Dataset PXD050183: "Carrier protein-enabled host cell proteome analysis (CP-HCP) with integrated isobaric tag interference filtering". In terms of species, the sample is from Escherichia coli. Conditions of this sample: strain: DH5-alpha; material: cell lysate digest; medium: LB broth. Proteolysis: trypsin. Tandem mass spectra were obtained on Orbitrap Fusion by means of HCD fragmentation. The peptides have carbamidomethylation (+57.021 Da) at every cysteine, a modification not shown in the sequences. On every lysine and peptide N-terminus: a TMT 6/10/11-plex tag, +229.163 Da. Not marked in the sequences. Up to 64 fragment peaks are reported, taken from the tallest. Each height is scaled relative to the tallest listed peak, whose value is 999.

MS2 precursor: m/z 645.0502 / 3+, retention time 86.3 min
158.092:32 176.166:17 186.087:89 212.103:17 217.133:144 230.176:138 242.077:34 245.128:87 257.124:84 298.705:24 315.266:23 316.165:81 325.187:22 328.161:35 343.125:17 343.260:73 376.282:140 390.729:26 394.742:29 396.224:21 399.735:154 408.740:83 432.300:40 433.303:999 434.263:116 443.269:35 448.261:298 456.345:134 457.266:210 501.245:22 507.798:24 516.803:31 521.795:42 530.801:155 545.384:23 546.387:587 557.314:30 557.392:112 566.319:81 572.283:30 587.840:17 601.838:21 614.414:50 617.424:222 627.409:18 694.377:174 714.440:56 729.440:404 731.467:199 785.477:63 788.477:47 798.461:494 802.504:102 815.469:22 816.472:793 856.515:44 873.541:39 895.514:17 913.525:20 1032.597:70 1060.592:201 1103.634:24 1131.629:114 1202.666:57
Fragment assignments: y1 (376.282); y2 (433.303); y3 (546.387); y4 (617.424); y5 (731.467); y6 (802.504); y7 (873.541); b1 (343.260); b2 (456.345); b3 (557.392); b4 (614.414); b5 (729.440); b6 (816.472); b7 (913.525); b8 (1060.592); b9 (1131.629); b10 (1202.666); y5-NH3 (714.440); y6-NH3 (785.477); y7-NH3 (856.515); b6-H2O (798.461); b7-H2O (895.514); a1 (315.266); a6 (788.477); a8 (1032.597); a9 (1103.634); internal AN-CO (158.092); internal AN (186.087); internal PF-CO (217.133); internal PF (245.128); internal AAN (257.124); internal PFA (316.165); internal AANA (328.161)
Candidate sequences:
1. LLTGDSPFAANALGK - secure, 99%
Modified residues: only the fixed ones | Elemental formula: C82[13C]8H147N19[15N]2O25 | Calculated mass: 1932.1086 Da | Precursor mass error: +10.4 ppm | Share of listed intensity explained: 74% | Bond coverage: 14 of 14 | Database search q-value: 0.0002 | From protein: Protein/nucleic acid deglycase HchA (hchA, Q8XB78) | Position in protein: 257-271 | Protein's organism: Escherichia coli